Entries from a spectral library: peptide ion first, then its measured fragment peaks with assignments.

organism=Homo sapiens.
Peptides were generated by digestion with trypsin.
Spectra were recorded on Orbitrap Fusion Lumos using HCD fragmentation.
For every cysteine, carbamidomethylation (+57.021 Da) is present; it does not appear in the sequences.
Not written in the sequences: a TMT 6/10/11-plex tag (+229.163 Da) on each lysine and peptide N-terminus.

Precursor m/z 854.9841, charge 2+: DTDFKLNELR
136.075	117	?
156.123	121	?
157.132	91	?
173.149	109	?
175.119	683	y1
175.156	74	?
178.331	206	?
230.170	709	whole tag
288.203	835	y2
343.254	74	?
345.198	359	b1
376.277	75	?
418.250	84	a2
457.343	95	?
514.261	73	y4-NH3
531.288	96	y4
561.272	701	b3
561.360	144	?
574.854	421	y7²⁺
575.355	578	y7²⁺ M+1
643.420	126	?
644.370	93	y5
647.367	145	?
682.892	439	y9²⁺
683.393	717	y9²⁺ M+1
697.391	80	?
697.890	91	?
711.390	197	b8²⁺
711.891	267	b8²⁺ M+1
740.906	84	?
767.923	123	b9²⁺
768.427	268	?
776.934	267	?
824.968	227	?
825.470	551	?
832.975	74	?
833.477	264	?
837.474	74	?
837.965	142	?
845.981	135	prec-H2O²⁺
846.479	770	prec-NH3²⁺
846.974	999	prec-NH3²⁺ M+1
861.502	83	?
993.593	103	?
994.585	111	?
1002.640	79	?
1065.599	113	b5
1148.697	415	y7
1149.702	495	y7 M+1
1209.655	76	?
1210.650	98	?
1267.660	92	?
1364.774	175	y9
1365.769	287	y9 M+1
1421.774	140	b8
1422.776	270	?
1480.797	170	?
1534.834	117	b9
1535.834	293	?
1537.820	228	?
1551.841	213	?
1552.842	606	?
1553.843	668	?
1554.846	771	?
Posterior probability: 99%